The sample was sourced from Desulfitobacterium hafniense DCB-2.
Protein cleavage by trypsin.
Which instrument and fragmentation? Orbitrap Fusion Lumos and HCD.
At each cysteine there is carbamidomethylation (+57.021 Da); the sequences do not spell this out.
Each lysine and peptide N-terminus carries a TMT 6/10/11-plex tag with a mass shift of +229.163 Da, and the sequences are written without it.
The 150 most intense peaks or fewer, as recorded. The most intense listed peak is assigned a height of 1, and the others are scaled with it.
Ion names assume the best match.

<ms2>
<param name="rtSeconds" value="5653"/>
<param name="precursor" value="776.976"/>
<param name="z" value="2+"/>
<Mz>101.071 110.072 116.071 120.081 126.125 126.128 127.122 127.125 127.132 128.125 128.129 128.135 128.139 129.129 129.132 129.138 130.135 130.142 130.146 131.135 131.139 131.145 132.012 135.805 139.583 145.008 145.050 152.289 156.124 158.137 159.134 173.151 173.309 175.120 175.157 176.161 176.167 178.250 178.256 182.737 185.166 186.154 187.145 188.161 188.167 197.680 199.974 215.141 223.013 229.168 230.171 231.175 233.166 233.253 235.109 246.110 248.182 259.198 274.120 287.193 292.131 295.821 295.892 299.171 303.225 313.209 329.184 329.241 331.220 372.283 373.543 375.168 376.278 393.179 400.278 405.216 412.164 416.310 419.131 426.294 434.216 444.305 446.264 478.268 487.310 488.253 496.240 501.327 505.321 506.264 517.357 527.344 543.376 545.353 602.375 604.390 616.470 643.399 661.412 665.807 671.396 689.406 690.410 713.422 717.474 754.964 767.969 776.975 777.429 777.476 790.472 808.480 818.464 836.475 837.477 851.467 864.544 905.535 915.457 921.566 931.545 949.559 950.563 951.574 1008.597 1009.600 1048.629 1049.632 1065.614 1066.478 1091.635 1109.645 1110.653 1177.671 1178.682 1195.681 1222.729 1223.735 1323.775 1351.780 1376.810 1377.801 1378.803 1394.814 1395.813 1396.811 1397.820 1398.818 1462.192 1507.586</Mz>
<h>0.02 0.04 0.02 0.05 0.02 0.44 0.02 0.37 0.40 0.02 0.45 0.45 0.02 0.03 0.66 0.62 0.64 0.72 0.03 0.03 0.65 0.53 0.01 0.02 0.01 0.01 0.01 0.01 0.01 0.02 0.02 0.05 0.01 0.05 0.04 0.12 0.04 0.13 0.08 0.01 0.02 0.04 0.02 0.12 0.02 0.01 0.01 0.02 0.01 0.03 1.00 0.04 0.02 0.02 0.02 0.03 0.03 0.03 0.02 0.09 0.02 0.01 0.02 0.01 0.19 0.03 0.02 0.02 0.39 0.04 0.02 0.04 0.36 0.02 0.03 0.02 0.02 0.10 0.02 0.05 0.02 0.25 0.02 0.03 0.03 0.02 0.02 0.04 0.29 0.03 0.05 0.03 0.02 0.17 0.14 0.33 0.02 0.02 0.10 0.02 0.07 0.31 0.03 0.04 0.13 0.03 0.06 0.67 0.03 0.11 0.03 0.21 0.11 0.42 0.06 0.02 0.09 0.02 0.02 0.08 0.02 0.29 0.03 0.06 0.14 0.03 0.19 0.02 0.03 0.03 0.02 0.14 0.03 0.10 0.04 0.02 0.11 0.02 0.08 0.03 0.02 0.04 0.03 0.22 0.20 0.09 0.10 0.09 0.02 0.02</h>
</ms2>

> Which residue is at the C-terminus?
Residue: lysine (K).

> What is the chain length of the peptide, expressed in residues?
10 residues in total.

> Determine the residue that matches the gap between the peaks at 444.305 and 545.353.
The gap equals 101.048 and corresponds to threonine (T), which has a residue mass of 101.048.

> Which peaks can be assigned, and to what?
* 120.081 = immonium F
* 126.125 = reporter
* 126.128 = reporter
* 127.122 = reporter
* 127.125 = reporter
* 127.132 = reporter
* 128.125 = reporter
* 128.129 = reporter
* 128.135 = reporter
* 128.139 = reporter
* 129.129 = reporter
* 129.132 = reporter
* 129.138 = reporter
* 130.135 = reporter
* 130.142 = reporter
* 130.146 = reporter
* 131.135 = reporter
* 131.139 = reporter
* 131.145 = reporter
* 187.145 = internal-LT-CO
* 215.141 = internal-LT
* 230.171 = tag ion
* 231.175 = tag ion 13C
* 235.109 = internal-SF
* 246.110 = internal-TGS
* 274.120 = internal-GSF-H2O
* 292.131 = internal-GSF
* 303.225 = a1
* 331.220 = b1
* 376.278 = y1
* 393.179 = internal-TGSF
* 405.216 = internal-GSFI
* 416.310 = a2
* 426.294 = b2-H2O
* 444.305 = b2
* 487.310 = y2-H2O
* 505.321 = y2
* 517.357 = a3
* 527.344 = b3-H2O
* 545.353 = b3
* 602.375 = b4
* 604.390 = y3
* 661.412 = a5
* 671.396 = b5-H2O
* 689.406 = b5
* 690.410 = b5 13C
* 717.474 = y4
* 767.969 = prec-H2O 2+
* 776.975 = prec 2+
* 777.476 = prec 2+ 13C
* 808.480 = a6
* 818.464 = b6-H2O
* 836.475 = b6
* 837.477 = b6 13C
* 864.544 = y5
* 921.566 = a7
* 931.545 = b7-H2O
* 949.559 = b7
* 950.563 = b7 13C
* 951.574 = y6
* 1008.597 = y7
* 1009.600 = y7 13C
* 1048.629 = b8
* 1049.632 = b8 13C
* 1091.635 = y8-H2O
* 1109.645 = y8
* 1110.653 = y8 13C
* 1177.671 = b9
* 1178.682 = b9 13C
* 1222.729 = y9
* 1223.735 = y9 13C

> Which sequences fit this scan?
1) TLTGSFIVEK (0.99)

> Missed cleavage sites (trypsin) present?
Zero missed sites.

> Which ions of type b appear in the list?
b1, b2, b3, b4, b5, b6, b7, b8 and b9.

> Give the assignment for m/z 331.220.
m/z 331.220 = b1; the first residue (T), charge 1+.

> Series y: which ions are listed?
y1, y2, y3, y4, y5, y6, y7, y8 and y9.